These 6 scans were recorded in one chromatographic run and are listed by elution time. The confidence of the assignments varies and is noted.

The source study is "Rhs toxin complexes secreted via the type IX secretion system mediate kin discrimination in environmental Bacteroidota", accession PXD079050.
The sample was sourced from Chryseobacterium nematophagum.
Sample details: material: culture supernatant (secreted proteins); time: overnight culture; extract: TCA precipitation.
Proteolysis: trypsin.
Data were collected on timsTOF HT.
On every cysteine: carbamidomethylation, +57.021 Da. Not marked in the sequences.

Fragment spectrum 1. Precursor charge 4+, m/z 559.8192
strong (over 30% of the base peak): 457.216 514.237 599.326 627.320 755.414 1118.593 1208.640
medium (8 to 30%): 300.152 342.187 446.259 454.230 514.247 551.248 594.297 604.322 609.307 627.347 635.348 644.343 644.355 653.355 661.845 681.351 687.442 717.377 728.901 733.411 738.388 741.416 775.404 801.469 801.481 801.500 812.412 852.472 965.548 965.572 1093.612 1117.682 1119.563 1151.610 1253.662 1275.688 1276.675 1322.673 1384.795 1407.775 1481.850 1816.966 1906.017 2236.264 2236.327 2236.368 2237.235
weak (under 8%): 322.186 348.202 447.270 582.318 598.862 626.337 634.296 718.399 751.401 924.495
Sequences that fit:
#1 RNADGIKPIQDNINKIDAIK (high)
Theoretical neutral mass: 2235.2335 Da
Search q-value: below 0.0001
Order not fixed by the main ion series: R1-A3, K15-I16, A18-K20
Assignments: 342.19 [b3], 446.26 [y4], 454.23 [int. PIQD], 457.22 [b4], 514.24 [b5], 599.33 [a6], 609.31 [b6-H2O], 627.32 [b6], 627.35 [y11-H2O++], 661.85 [b12++], 687.44 [y6], 718.40 [b13++], 738.39 [b7-NH3], 741.42 [y13++], 755.41 [b7], 775.40 [b14++], 801.48 [y7], 852.47 [b8], 965.55 [b9], 1093.61 [b10], 1208.64 [b11], 1253.66 [y11-H2O], 1322.67 [b12], 1384.80 [y12], 1481.85 [y13], 1906.02 [b17]

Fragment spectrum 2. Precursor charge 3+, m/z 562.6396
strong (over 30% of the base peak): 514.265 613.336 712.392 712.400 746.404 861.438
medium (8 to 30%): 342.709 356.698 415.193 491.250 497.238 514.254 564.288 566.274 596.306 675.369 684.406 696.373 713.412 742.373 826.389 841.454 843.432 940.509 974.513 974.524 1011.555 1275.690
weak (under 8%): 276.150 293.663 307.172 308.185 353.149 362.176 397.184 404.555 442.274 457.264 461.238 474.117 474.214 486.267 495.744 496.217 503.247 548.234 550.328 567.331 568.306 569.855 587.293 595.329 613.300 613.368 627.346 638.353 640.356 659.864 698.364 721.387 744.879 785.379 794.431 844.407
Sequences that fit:
#1 VVKGNDVIDAIANTEK (fairly high)
Theoretical neutral mass: 1684.8996 Da
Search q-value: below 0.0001
Order not fixed by the main ion series: V1-D6, I11-A12, N13-K16
Assignments: 307.17 [b6++], 356.70 [b7++], 415.19 [int. KGND], 474.21 [y4-NH3], 491.25 [y4], 595.33 [b6-H2O], 596.31 [b6-NH3], 613.34 [b6], 675.37 [y6], 684.41 [a7], 712.40 [b7], 746.40 [y7], 843.43 [y8-H2O], 844.41 [y8-NH3], 861.44 [y8], 940.51 [b9], 974.51 [y9], 1011.56 [b10]

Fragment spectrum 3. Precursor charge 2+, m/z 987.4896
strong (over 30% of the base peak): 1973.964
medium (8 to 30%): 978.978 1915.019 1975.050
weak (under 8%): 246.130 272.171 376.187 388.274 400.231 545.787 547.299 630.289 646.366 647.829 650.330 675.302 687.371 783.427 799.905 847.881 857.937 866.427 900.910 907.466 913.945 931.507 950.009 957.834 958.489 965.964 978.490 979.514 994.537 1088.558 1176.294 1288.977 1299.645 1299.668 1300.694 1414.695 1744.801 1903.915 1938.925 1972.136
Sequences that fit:
#1 FLDANNPNGTFHVFQPR (high)
Theoretical neutral mass: 1972.9544 Da
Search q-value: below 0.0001
Order not fixed by the main ion series: L2-D3, A4-N6, P7-N8, G9-F11, P16-R17
Assignments: 272.17 [y2], 376.19 [b3], 400.23 [y3], 547.30 [y4], 646.37 [y5], 650.33 [y11++], 675.30 [b6], 783.43 [y6], 799.91 [y14++], 913.95 [y16++], 978.49 [p-H2O++], 978.98 [p-NH3++], 1088.56 [y9], 1299.67 [y11], 1973.96 [p]

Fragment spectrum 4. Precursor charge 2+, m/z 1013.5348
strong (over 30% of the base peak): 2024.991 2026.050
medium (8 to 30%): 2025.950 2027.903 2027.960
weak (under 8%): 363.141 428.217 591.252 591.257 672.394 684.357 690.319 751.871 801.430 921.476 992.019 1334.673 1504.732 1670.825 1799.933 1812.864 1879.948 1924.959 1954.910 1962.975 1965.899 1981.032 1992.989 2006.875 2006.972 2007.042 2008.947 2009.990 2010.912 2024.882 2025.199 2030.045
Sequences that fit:
#1 TPEDLQNIWKEPSVIEK (low)
Assignments: 672.39 [y6], 801.43 [y7], 1879.95 [b16], 2026.05 [p]

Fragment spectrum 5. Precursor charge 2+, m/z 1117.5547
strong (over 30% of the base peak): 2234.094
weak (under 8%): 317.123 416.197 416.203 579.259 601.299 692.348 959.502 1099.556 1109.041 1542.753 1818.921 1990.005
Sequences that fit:
#1 MNAVYLGDASLGLGRDYYQK (fairly high)
Theoretical neutral mass: 2233.0838 Da
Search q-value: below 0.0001
Order not fixed by the main ion series: M1-A3, G7-L11, G12-D16, Y17-K20
Assignments: 317.12 [b3], 416.20 [b4], 579.26 [b5], 601.30 [y4], 692.35 [b6], 959.50 [y17++], 1099.56 [y9], 1109.04 [p-NH3++], 1542.75 [y14], 1818.92 [y16], 2234.09 [p]

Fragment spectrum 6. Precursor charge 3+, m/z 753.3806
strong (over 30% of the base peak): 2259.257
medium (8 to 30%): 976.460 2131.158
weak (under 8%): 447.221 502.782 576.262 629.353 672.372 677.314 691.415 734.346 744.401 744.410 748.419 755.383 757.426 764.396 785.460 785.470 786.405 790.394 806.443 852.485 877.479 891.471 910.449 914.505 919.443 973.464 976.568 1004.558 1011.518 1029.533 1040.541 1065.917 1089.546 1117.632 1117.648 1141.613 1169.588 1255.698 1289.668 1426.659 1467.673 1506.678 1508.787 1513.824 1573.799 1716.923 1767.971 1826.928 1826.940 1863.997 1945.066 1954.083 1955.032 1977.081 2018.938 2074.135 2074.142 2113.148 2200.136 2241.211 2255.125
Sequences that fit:
#1 VLHLLDDAYEIGEITEGNEK (high)
Theoretical neutral mass: 2257.1114 Da
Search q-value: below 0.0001
Organism: Chryseobacterium nematophagum
Order not fixed by the main ion series: V1-D6, G17-K20
Assignments: 447.22 [y4], 576.26 [y5], 677.31 [y6], 691.42 [b6], 790.39 [y7], 806.44 [b7], 877.48 [b8], 919.44 [y8], 976.46 [y9], 1040.54 [b9], 1089.55 [y10], 1169.59 [b10]